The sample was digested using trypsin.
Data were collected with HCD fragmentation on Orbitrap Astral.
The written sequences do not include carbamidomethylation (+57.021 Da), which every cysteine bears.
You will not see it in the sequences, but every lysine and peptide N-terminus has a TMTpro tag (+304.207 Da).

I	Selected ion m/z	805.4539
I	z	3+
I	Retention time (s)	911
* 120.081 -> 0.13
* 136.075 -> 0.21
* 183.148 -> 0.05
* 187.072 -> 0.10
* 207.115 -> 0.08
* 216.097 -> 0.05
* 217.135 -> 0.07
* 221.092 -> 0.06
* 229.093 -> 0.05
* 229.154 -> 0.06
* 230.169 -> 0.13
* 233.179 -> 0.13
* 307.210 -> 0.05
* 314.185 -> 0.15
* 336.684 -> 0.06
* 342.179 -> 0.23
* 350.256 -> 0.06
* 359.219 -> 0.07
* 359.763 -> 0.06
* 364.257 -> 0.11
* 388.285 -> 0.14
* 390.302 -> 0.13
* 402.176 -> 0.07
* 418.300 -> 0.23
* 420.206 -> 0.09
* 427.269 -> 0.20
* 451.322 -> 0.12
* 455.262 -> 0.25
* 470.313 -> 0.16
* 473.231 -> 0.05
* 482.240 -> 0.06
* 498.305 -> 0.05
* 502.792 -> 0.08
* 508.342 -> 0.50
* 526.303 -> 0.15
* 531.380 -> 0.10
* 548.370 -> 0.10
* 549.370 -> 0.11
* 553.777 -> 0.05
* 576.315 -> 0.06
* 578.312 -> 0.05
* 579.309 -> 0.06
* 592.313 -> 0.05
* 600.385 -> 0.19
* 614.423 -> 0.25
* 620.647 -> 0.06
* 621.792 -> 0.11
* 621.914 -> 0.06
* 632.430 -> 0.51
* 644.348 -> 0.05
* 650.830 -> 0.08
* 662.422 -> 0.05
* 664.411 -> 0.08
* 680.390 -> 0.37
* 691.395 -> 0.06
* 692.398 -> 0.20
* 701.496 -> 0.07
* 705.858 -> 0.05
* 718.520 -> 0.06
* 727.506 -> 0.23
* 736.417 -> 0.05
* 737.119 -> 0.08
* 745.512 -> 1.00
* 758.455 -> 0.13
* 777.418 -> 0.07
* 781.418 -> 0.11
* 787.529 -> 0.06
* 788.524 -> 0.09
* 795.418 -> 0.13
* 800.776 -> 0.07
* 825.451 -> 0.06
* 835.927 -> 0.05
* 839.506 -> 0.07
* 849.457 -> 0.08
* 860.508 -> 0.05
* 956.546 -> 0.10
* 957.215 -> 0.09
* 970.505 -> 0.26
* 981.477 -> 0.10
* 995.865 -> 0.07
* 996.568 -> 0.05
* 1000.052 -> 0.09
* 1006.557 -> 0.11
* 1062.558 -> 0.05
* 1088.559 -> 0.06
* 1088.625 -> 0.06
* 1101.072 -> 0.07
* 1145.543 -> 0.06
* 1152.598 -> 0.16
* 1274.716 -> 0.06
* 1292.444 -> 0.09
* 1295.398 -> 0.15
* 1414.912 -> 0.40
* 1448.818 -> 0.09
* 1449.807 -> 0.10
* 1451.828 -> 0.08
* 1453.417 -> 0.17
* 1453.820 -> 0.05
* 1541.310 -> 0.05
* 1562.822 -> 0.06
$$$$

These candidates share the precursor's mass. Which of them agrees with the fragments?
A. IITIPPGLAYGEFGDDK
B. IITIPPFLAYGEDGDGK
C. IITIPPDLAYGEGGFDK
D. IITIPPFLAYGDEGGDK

B, namely IITIPPFLAYGEDGDGK. Number of matched b and y ions: 5 for A, 9 for B, 5 for C and 7 for D.

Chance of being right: 99%
Matched peaks: 120.081 Imm-F, 136.075 Imm-Y, 342.179 internal PPF, 390.302 a1, 418.300 b1, 451.322 y1, 455.262 internal IPPF, 482.240 y7-H2O^2, 508.342 y2, 526.303 internal PPFLA, 531.380 b2, 592.313 internal PFLAY, 614.423 b3-H2O, 632.430 b3, 680.390 y4, 727.506 b4-H2O, 745.512 b4, 777.418 y5-H2O, 795.418 y5, 981.477 y7